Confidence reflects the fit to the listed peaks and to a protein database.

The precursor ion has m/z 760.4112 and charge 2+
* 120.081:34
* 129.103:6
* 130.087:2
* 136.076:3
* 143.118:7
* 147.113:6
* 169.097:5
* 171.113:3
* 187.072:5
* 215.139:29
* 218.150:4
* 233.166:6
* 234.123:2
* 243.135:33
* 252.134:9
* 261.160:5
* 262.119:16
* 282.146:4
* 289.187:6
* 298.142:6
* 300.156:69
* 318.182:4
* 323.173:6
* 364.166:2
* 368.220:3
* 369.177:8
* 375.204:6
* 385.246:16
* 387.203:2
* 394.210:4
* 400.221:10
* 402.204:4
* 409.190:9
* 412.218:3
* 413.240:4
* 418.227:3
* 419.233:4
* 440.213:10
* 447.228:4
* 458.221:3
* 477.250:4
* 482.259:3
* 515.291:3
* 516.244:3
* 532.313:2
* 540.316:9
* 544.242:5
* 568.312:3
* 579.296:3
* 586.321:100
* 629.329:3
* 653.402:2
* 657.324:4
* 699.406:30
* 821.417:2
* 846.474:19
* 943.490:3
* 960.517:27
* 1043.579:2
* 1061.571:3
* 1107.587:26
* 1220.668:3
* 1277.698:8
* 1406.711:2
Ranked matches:
#1 LEGLFNFLPAT[+27.9949]AAK: 0.90
Formula: C72H110N16O20
Theoretical neutral mass: 1518.8082 Da
Precursor mass error: -0.3 ppm
Matched intensity: 86%
Cleavages seen: 11 of 13
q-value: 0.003
Precursor neutral mass: 1518.808 Da
Peaks accounted for:
y(1): 147.113
y(2): 218.150
y(3): 289.187
y(4): 418.227
y(6): 586.321
y(7): 699.406
y(8): 846.474
y(9): 960.517
y(10): 1107.587
y(11): 1220.668
y(12): 1277.698
b(2): 243.135
b(3): 300.156
b(4): 413.240
b(7): 821.417
y(1)-H2O: 129.103
y(1)-NH3: 130.087
y(4)-H2O: 400.221
y(6)-H2O: 568.312
y(9)-NH3: 943.490
b(3)-H2O: 282.146
b(6)-NH3: 657.324
a(2): 215.139
a(4): 385.246
int. GL-CO: 143.118
int. PA: 169.097
int. GL: 171.113
int. EG: 187.072
int. LF-CO: 233.166
int. FN-CO: 234.123
int. LF: 261.160
int. FN: 262.119
int. PAT[+27.9949]: 298.142
int. GLF: 318.182
int. PAT[+27.9949]A: 369.177
int. LFN: 375.204
int. FNF: 409.190
int. PAT[+27.9949]AA: 440.213
int. EGLF: 447.228
Imm-F: 120.081

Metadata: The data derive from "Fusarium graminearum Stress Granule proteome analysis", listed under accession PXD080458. Derived from Fusarium graminearum. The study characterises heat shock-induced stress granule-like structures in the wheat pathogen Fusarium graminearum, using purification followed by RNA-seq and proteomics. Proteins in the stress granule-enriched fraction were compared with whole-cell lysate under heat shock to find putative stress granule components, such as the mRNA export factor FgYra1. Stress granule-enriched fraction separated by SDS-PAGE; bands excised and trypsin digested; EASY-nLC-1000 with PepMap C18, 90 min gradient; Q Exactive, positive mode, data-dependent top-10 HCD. Recorded for this sample: extract: stress granule-enriched fraction. Enzyme used for proteolysis: trypsin. Spectrometer: Q Exactive.